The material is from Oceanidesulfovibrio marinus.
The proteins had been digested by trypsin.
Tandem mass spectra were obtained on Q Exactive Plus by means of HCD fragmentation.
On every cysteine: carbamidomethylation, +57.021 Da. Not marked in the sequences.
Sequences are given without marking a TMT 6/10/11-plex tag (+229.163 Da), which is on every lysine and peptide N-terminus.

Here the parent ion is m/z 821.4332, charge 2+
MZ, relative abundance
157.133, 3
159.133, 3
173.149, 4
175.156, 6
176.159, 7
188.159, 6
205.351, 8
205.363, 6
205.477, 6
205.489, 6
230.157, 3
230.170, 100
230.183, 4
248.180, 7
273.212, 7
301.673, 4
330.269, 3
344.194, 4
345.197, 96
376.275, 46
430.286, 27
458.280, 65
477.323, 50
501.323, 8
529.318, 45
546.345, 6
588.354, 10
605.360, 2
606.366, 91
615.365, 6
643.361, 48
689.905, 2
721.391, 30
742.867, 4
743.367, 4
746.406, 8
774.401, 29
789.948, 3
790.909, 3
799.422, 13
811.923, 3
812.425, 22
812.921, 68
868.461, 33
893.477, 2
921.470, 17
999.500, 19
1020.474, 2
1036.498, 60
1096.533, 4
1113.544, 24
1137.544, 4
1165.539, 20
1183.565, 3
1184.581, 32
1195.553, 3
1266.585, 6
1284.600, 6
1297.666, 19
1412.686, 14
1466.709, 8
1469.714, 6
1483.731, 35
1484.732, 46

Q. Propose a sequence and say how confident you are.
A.
#1 DIANMFDETK, 0.99

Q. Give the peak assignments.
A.
230.170: tag ion
345.197: b1
376.275: y1
430.286: a2
458.280: b2
477.323: y2
501.323: a3
529.318: b3
588.354: y3-H2O
606.366: y3
615.365: a4
643.361: b4
721.391: y4
746.406: a5
774.401: b5
812.425: prec-H2O++
812.921: prec-NH3++
868.461: y5
893.477: a6
921.470: b6
999.500: y6
1036.498: b7
1113.544: y7
1137.544: a8
1165.539: b8
1184.581: y8
1266.585: b9
1297.666: y9

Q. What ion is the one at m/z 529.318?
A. m/z 529.318 = b3; the first 3 residues (DIA), charge 1+.

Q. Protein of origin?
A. Cyclic nucleotide-binding domain-containing protein (DQK91_00390, A0A6P1ZPJ3), residues 6 to 15.